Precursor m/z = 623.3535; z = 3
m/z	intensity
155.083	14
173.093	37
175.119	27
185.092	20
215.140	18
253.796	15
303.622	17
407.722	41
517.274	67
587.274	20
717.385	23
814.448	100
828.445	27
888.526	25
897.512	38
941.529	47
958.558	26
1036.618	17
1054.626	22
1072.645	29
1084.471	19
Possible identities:
1) KLIGSVDDLLPSLPASSR, fairly confident
Calculated monoisotopic mass: 1867.0415 Da; Error: -1.5 ppm; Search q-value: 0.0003; Protein match: Protein-tyrosine kinase 2-beta (Ptk2b, Q9QVP9); Location: 919-936; Species: Mus musculus; Residues whose order the peaks leave open: K1-D8, S12-L13, P14-S17
Peak labels:
155.083	14	n/a
173.093	37	n/a
175.119	27	y1
185.092	20	internal PS
215.140	18	n/a
253.796	15	n/a
303.622	17	n/a
407.722	41	y8²⁺
517.274	67	y5
587.274	20	n/a
717.385	23	y7
814.448	100	y8
828.445	27	b8
888.526	25	n/a
897.512	38	n/a
941.529	47	b9
958.558	26	n/a
1036.618	17	b10-H2O
1054.626	22	b10
1072.645	29	n/a
1084.471	19	n/a

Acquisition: The sample derives from Mus musculus. Enzyme: trypsin. Run on Orbitrap Exploris 480, fragmented with HCD.